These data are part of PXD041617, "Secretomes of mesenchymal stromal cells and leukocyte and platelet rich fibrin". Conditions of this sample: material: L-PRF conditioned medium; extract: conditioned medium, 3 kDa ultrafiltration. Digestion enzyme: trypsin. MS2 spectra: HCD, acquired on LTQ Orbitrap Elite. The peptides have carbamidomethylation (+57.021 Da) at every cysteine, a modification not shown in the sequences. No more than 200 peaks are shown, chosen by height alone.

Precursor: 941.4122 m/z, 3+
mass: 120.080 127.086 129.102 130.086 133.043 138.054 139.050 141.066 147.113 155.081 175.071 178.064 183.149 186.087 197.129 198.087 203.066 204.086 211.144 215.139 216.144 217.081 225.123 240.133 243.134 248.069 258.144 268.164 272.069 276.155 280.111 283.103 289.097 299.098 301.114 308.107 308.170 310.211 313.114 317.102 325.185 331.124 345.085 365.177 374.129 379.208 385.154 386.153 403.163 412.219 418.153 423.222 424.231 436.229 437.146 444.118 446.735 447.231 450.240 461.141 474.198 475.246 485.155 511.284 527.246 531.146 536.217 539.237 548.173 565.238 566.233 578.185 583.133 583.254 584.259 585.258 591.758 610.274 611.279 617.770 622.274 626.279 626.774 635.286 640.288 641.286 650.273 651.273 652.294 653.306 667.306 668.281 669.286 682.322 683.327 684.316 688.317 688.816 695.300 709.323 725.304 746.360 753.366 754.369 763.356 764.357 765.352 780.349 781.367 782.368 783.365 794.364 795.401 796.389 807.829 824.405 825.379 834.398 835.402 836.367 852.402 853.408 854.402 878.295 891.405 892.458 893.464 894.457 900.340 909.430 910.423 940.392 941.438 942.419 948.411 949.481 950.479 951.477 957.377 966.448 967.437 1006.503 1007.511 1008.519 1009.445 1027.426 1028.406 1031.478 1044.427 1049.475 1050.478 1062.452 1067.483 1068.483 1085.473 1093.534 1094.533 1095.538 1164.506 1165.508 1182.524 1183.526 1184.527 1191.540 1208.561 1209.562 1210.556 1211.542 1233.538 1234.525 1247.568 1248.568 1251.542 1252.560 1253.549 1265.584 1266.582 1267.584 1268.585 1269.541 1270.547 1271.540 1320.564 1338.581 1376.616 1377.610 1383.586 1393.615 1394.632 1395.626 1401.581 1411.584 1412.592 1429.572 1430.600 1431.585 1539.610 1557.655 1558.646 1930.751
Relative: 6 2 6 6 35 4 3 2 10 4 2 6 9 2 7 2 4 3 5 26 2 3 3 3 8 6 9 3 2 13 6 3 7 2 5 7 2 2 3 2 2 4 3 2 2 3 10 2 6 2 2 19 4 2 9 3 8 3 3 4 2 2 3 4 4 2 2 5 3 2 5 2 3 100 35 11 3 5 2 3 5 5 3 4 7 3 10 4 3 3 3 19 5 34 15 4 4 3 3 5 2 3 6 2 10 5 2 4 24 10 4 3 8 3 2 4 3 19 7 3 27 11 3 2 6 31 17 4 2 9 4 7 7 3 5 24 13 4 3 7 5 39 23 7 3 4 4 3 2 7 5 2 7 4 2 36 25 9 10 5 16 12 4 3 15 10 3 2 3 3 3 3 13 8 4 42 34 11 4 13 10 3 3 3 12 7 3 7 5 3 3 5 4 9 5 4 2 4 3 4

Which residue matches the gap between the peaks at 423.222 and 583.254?
Gap 160.032: cysteine (C) with carbamidomethylation, residue mass 160.031.

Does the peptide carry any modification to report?
Nope.

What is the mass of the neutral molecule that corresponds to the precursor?
Neutral mass = 3 × (m/z − 1.00728) = 2821.215 Da.

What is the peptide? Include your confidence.
ELCAGHLAGGTDSCQGDSGGPLVCFEK, 99%

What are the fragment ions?
y1 at 147.113 | y2 at 276.155 | y3 at 423.222 | y4 at 583.254 | y5 at 682.322 | y6 at 795.401 | y7 at 892.458 | y7++ at 446.735 | y8 at 949.481 | y8++ at 475.246 | y9 at 1006.503 | y10 at 1093.534 | y11 at 1208.561 | y12 at 1265.584 | b2 at 243.134 | b3 at 403.163 | b4 at 474.198 | b6 at 668.281 | b7 at 781.367 | b8 at 852.402 | b9 at 909.430 | b10 at 966.448 | b11 at 1067.483 | b12 at 1182.524 | b12++ at 591.758 | b13 at 1269.541 | b13++ at 635.286 | b14 at 1429.572 | b15 at 1557.655 | b16++ at 807.829 | b20 at 1930.751 | y1-H2O at 129.102 | y1-NH3 at 130.086 | y2-H2O at 258.144 | y4-H2O at 565.238 | y4-NH3 at 566.233 | y11-NH3 at 1191.540 | y12-H2O at 1247.568 | y13-NH3 at 1376.616 | y13-H2O++ at 688.317 | y18-H2O++ at 948.411 | b2-H2O at 225.123 | b3-H2O at 385.154 | b6-H2O at 650.273 | b7-H2O at 763.356 | b8-H2O at 834.398 | b9-H2O at 891.405 | b11-H2O at 1049.475 | b12-H2O at 1164.506 | b13-H2O at 1251.542 | b13-H2O++ at 626.279 | b14-H2O at 1411.584 | b15-H2O at 1539.610 | b18-NH3++ at 900.340 | b20-NH3++ at 957.377 | b22-NH3++ at 1062.452 | a2 at 215.139 | a6 at 640.288 | a7 at 753.366 | a8 at 824.405 | a14 at 1401.581 | int. GP-CO at 127.086 | int. GP at 155.081 | int. DS-CO at 175.071 | int. PL-CO at 183.149 | int. QG at 186.087 | int. DS at 203.066 | int. PL at 211.144 | int. TD at 217.081 | int. SC at 248.069 | int. GPL at 268.164 | int. CF-CO at 280.111 | int. CQ at 289.097 | int. QGD at 301.114 | int. CF at 308.107 | int. GHL at 308.170 | int. PLV at 310.211 | int. GGPL at 325.185 | int. GGTD at 331.124 | int. AGHL at 379.208 | int. CFE at 437.146 | int. CQGD at 461.141 | int. VCFE at 536.217 | imm. F at 120.080 | imm. C(cam) at 133.043 | a2 isotope at 216.144 | y4 isotope at 584.259 | y4 2nd isotope at 585.258 | a6 isotope at 641.286 | b6-H2O isotope at 651.273 | b6 isotope at 669.286 | y5 isotope at 683.327 | y13-H2O++ isotope at 688.816 | a7 isotope at 754.369 | b7-H2O isotope at 764.357 | b7 isotope at 782.368 | b7 2nd isotope at 783.365 | b8-H2O isotope at 835.402 | b8 isotope at 853.408 | y7 isotope at 893.464 | y8 isotope at 950.479 | y8 2nd isotope at 951.477 | y9 isotope at 1007.511 | y9 2nd isotope at 1008.519 | b11-H2O isotope at 1050.478 | b11 isotope at 1068.483 | y10 isotope at 1094.533 | y10 2nd isotope at 1095.538 | b12-H2O isotope at 1165.508 | b12 isotope at 1183.526 | b12 2nd isotope at 1184.527 | y11 isotope at 1209.562 | y11 2nd isotope at 1210.556 | y12-H2O isotope at 1248.568 | y12 isotope at 1266.582 | y12 2nd isotope at 1267.584 | y12 3rd isotope at 1268.585 | b13 isotope at 1270.547 | b13 2nd isotope at 1271.540 | y13-NH3 isotope at 1377.610 | b14-H2O isotope at 1412.592 | b15 isotope at 1558.646

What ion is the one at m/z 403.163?
m/z 403.163: b3, the first 3 residues (ELC), charge 1+.